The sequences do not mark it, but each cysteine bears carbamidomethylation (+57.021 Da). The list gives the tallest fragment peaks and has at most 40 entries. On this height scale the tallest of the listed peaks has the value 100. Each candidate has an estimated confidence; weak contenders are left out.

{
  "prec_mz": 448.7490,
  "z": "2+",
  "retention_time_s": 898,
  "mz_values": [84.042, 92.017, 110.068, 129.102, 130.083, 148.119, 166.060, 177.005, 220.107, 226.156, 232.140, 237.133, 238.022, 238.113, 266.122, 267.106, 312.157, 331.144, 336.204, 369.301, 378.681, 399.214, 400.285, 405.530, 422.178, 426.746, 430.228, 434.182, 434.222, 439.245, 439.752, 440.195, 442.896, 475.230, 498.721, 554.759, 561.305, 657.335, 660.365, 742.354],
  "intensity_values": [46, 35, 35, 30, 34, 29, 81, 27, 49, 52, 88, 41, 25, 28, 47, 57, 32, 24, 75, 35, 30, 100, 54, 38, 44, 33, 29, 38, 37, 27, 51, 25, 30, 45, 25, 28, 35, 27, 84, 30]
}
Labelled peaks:
  232.140 y2 +GR
  561.305 y5 +LTD
  660.365 y6 +V
  399.214 y7^2 +H
  237.133 b2 +VH
  336.204 b3 +V
  439.752 precursor-18^2
Plausible peptides:
  VHVLTDGR, 98%
Mods: none
Formula: C38H65N13O12
Monoisotopic mass: 895.4876 Da
Share of listed intensity explained: 28%
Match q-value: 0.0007
Source protein: 2,3-bisphosphoglycerate-independent phosphoglycerate mutase (L484_022764, W9SCE4)
Protein positions: 163-170

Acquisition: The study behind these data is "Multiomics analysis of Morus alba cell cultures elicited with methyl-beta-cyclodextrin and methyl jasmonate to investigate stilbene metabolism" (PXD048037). Sample organism: Morus alba. The sample: material: suspension culture cells; extract: total protein, phenol extraction, tryptic digest. The enzyme used for digestion was trypsin. The peptide ions were fragmented by CID; the mass spectrometer was 6550 iFunnel Q-TOF LC/MS.